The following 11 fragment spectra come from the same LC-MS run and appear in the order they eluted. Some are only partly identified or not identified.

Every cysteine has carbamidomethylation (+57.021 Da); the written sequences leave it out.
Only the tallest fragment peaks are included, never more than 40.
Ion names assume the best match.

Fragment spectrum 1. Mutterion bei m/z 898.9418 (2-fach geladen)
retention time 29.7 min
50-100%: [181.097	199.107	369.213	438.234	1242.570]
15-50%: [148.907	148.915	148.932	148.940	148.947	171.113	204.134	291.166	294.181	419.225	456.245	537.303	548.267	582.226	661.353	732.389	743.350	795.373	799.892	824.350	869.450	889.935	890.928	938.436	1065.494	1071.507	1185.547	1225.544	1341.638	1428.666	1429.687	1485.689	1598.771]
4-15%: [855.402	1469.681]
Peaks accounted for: 171.11: a2; 181.10: b2-H2O; 199.11: b2; 204.13: y2; 291.17: y3; 294.18: b3-H2O; 369.21: b4; 419.23: y4; 438.23: b5-H2O; 456.25: b5; 537.30: b6-H2O; 548.27: y5; 661.35: y6; 732.39: y7; 743.35: y15^2; 799.89: y16^2; 869.45: y8; 889.94: precursor-H2O^2; 1065.49: b11; 1071.51: y10; 1185.55: y11; 1225.54: y12-NH3; 1242.57: y12; 1341.64: y13; 1428.67: y14; 1485.69: y15; 1598.77: y16
Top hit: [Delta:H(2)C(2)]-ATIGSVGNSDHALEQSGK (highly likely, 85%)
Residues the ladder does not order: A1-T2, S9-D10, G17-K18

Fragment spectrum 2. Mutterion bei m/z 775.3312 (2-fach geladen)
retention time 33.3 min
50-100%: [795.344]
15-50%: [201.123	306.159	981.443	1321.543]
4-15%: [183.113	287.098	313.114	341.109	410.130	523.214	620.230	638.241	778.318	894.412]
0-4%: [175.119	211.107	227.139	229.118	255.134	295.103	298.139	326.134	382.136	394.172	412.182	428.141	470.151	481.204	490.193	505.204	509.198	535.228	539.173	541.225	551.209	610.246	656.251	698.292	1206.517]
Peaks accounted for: 175.12: y1; 201.12: a2; 211.11: b2-H2O; 229.12: b2; 306.16: y2; 313.11: int N[Ammonia-loss]GAS; 326.13: b3-H2O; 341.11: int DN[Ammonia-loss]GA; 490.19: int PYND; 535.23: y4; 551.21: b6-H2O; 638.24: b7-H2O; 656.25: b7; 698.29: y5; 778.32: y6-NH3; 795.34: y6; 894.41: y7; 981.44: y8; 1206.52: y11; 1321.54: y12
Top hit: EVDN[Ammonia-loss]GASVPYNDMR (more likely than not, 70%)

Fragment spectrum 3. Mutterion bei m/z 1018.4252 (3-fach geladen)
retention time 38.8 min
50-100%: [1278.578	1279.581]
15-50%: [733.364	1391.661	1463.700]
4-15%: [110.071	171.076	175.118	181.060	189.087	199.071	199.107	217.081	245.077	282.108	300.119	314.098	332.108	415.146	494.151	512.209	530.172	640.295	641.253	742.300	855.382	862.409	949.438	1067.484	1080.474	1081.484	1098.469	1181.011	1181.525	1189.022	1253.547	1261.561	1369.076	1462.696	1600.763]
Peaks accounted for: 110.07: Imm-H; 175.12: y1; 189.09: a2; 199.07: b2-H2O; 217.08: b2; 300.12: b3-H2O; 314.10: int TDD-H2O; 332.11: int TDD; 415.15: b4-H2O; 530.17: b5-H2O; 733.36: y6; 862.41: y7; 949.44: y8; 1080.47: y9; 1081.48: y9 isotope
Top hit: ESTDDENENEDTSHALPSMSEGQMLER with an M+2 precursor (about even, 45%)

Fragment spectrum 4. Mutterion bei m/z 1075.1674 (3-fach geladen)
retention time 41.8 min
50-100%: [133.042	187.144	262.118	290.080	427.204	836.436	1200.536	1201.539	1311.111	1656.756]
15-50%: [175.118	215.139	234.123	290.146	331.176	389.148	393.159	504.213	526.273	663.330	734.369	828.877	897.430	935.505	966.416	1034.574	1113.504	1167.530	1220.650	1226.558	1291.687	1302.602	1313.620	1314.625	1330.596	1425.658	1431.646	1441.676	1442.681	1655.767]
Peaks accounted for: 133.04: Imm-C(cam); 175.12: y1; 187.14: a2; 215.14: b2; 290.15: y2; 389.15: int CEV; 427.20: y3; 504.21: b4; 526.27: y4; 663.33: y5; 734.37: y6; 897.43: y7; 1113.50: y9; 1200.54: y10; 1201.54: y10 isotope; 1313.62: y11; 1314.63: y11 isotope; 1441.68: y12; 1442.68: y12 isotope
Top hit: TLCEVGLNYEFNQNVQLSSEYAHVHDR with an M+1 precursor (about even, 60%); or TLCEVGLNYEFNQN[Deamidated]VQLSSEYAHVHDR (less likely, 10%); or TLCEIGLNYDFNQNVQLSSEYAHVHDR with an M+1 precursor (less likely, 5%)

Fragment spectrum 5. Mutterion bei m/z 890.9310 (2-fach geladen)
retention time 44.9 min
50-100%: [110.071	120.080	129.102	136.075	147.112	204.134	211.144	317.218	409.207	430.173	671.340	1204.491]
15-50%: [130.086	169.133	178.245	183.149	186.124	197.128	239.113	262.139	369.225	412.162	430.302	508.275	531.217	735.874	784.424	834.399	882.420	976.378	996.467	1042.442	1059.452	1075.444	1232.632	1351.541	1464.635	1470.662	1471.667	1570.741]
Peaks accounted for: 110.07: Imm-H; 120.08: Imm-F; 129.10: y1-H2O; 130.09: y1-NH3; 136.08: Imm-Y; 147.11: y1; 186.12: y2-H2O; 204.13: y2; 239.11: int HT; 317.22: y3; 412.16: b3-H2O; 430.17: b3; 430.30: y4; 531.22: b4; 735.87: y12-H2O^2; 882.42: precursor-NH3^2; 976.38: b7; 1075.44: b8; 1204.49: b9; 1232.63: y10-H2O; 1464.64: b11
Top hit: YEHTW[Oxidation]ENVEFILGK (more likely than not, 70%)

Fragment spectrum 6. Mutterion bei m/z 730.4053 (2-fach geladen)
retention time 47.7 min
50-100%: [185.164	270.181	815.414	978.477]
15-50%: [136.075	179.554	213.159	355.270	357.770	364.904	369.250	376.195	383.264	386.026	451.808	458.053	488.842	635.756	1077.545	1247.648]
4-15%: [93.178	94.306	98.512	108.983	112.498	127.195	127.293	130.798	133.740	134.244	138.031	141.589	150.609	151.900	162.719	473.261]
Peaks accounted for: no assignments
Top hit: none found

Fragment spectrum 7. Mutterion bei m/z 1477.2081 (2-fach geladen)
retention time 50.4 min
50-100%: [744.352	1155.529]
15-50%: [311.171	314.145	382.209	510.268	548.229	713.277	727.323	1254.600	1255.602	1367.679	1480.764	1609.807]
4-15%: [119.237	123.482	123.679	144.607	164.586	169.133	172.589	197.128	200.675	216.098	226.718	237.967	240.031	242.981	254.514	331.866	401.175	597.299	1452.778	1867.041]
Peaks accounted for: 169.13: int VP-CO; 197.13: int VP; 216.10: int NT; 311.17: int NVP; 314.15: int NAQ; 382.21: int PVNA; 401.18: int NAQS; 510.27: int PVNAQ; 548.23: y5; 597.30: int PVNAQS; 727.32: y7-NH3; 744.35: y7; 1155.53: b9; 1254.60: b10; 1255.60: b10 isotope; 1367.68: b11; 1452.78: a12; 1480.76: b12; 1609.81: b13
Top hit: IITDYRDYDVLIEGNTDNVPVNAQSE (highly likely, 90%)
Molecular formula: C127H197N33O48; Residues the ladder does not order: I1-D9, G14-V19, P20-V21, N22-E26

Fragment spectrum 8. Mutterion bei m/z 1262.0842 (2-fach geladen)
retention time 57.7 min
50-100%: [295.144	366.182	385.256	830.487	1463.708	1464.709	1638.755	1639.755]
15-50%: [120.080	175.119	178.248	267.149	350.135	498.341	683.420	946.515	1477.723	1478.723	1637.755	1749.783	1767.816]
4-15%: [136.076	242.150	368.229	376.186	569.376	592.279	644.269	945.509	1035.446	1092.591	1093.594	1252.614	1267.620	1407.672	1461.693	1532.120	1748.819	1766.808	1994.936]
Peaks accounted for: 120.08: Imm-F; 136.08: Imm-Y; 175.12: y1; 242.15: int LQ; 267.15: a2; 295.14: b2; 350.14: int AYD; 366.18: b3; 368.23: y3-NH3; 385.26: y3; 498.34: y4; 569.38: y5; 644.27: b5; 683.42: y6; 830.49: y7; 1461.69: y12-NH3; 1478.72: y12; 1638.76: y13; 1639.76: y13 isotope; 1749.78: y14-NH3; 1766.81: y14; 1767.82: y14 isotope; 1994.94: y16
Top hit: FFAYDLQCP[Oxidation]NCFNFNALPIR (about even, 55%)

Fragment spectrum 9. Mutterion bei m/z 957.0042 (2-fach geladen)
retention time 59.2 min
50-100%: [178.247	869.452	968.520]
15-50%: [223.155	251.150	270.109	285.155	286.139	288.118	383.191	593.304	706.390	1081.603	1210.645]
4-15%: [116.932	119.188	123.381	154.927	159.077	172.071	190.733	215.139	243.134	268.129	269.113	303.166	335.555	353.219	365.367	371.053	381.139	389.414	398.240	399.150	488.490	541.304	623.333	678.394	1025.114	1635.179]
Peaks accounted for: 159.08: int GT; 172.07: int NG; 215.14: int IE-CO; 223.16: a2; 243.13: int IE; 251.15: b2; 270.11: int EGT-H2O; 285.16: y3-H2O; 286.14: y3-NH3; 288.12: int EGT; 303.17: y3; 398.24: y4-H2O; 541.30: b9^2; 593.30: b5; 678.39: a6; 706.39: b6; 869.45: b7; 968.52: b8; 1081.60: b9; 1210.65: b10
Top hit: HLLDNLYVIEGTELNGL (almost certain, 99%)
Molecular formula: C86H137N21O28; Residues the ladder does not order: H1-L2, L3-N5, G11-L14, N15-L17

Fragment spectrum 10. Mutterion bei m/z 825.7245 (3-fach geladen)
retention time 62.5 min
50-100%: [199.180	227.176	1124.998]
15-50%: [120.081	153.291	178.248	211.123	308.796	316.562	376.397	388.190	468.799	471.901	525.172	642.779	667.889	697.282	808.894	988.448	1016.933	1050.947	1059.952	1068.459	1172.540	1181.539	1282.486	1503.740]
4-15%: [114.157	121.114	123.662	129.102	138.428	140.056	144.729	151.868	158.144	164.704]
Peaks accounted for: 129.10: y1-H2O; 199.18: a2; 227.18: b2; 808.89: y14^2; 1059.95: y18-NH3^2; 1068.46: y18^2; 1125.00: y19^2; 1172.54: y20-H2O^2; 1181.54: y20^2
Top hit: ILLCEDDENLGTLLSEYLQAK with a calcium ion in place of two protons (+37.947 Da); the site is not settled (about even, 40%)

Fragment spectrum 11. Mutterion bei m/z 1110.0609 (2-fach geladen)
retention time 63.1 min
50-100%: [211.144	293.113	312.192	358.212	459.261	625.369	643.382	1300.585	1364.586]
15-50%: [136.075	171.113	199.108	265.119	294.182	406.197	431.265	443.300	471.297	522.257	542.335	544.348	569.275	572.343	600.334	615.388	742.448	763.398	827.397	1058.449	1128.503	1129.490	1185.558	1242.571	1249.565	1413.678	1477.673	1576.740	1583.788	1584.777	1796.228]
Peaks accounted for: 136.08: Imm-Y; 171.11: a2; 199.11: b2; 211.14: int PL; 294.18: b3-H2O; 312.19: b3; 358.21: int PLF; 431.27: a4; 459.26: b4; 471.30: int PLFL; 522.26: y4; 542.34: int PLFLA; 544.35: a5; 572.34: b5; 600.33: y6-CH4SO; 615.39: a6; 625.37: b6-H2O; 643.38: b6; 742.45: b7; 763.40: y7-CH4SO; 827.40: y7; 1185.56: y11-CH4SO; 1249.57: y11; 1300.59: y12-CH4SO; 1364.59: y12; 1413.68: y13-CH4SO; 1477.67: y13; 1576.74: y14; 1583.79: y15-CH4SO
Top hit: TPLFLAVLN[Deamidated]GSFMYAADLM[Oxidation]K (almost certain, 98%)
Molecular formula: C103H159N21O29S2; Residues the ladder does not order: T1-P2, G10-M13, Y14-A16, D17-K20

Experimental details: The sample material stems from Prevotella intermedia ATCC 25611 = DSM 20706. Experimental condition: strain: ATCC 25611. Peptides were produced with trypsin as the protease. Spectra were acquired on Orbitrap Fusion Lumos.